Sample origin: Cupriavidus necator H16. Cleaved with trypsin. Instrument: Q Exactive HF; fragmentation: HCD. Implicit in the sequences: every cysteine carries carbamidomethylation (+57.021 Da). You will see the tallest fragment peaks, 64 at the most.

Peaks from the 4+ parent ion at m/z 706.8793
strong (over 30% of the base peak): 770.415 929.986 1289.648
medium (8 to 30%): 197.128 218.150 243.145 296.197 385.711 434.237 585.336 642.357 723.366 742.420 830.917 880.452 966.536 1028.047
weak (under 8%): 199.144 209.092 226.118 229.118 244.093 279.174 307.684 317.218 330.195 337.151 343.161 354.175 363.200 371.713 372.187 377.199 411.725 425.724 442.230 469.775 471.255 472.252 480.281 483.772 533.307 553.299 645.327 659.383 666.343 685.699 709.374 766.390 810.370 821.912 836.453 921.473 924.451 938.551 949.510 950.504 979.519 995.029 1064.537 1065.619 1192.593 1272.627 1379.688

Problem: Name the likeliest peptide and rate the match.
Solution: LRDSLGQPVVVENKPGAGGNLGADYVAK
Match probability: 99%
Alternative assignments: none in contention

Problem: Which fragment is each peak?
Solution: 218.150 is y2 +AK, 317.218 is y3 +V, 480.281 is y4 +Y, 666.343 is y6 +AD, 723.366 is y7 +G, 836.453 is y8 +L, 1064.537 is y11 +GGN, 1192.593 is y13 +GA, 1289.648 is y14 +P, 645.327 is y14++, 709.374 is y15++ +K, 766.390 is y16++ +N, 830.917 is y17++ +E, 880.452 is y18++ +V, 929.986 is y19++ +V, 979.519 is y20++ +V, 1028.047 is y21++ +P, 685.699 is y21+++, 472.252 is b4, 585.336 is b5 +L, 642.357 is b6 +G, 770.415 is b7 +Q, 385.711 is b7++, 434.237 is b8++ +P, 966.536 is b9 +V, 483.772 is b9++, 533.307 is b10++ +V, 995.029 is b20++, 1272.627 is y14-NH3, 821.912 is y17-H2O++, 921.473 is y19-NH3++, 377.199 is b7-NH3++, 425.724 is b8-NH3++, 949.510 is b9-NH3, 742.420 is a7, 197.128 is internal PV, 199.144 is internal VV, 226.118 is internal QP, 229.118 is internal VE, 243.145 is internal NK, 244.093 is internal EN, 296.197 is internal PVV, 343.161 is internal VEN, 354.175 is internal ENK-H2O, 372.187 is internal ENK, 442.230 is internal VVEN, 471.255 is internal VENK

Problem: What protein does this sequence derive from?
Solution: Probable extra-cytoplasmic solute receptor (H16_A2772, Q0K820), residues 54 to 81.

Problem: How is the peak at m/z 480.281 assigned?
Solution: It is y4 at m/z 480.281: the last 4 residues (YVAK), charge 1+.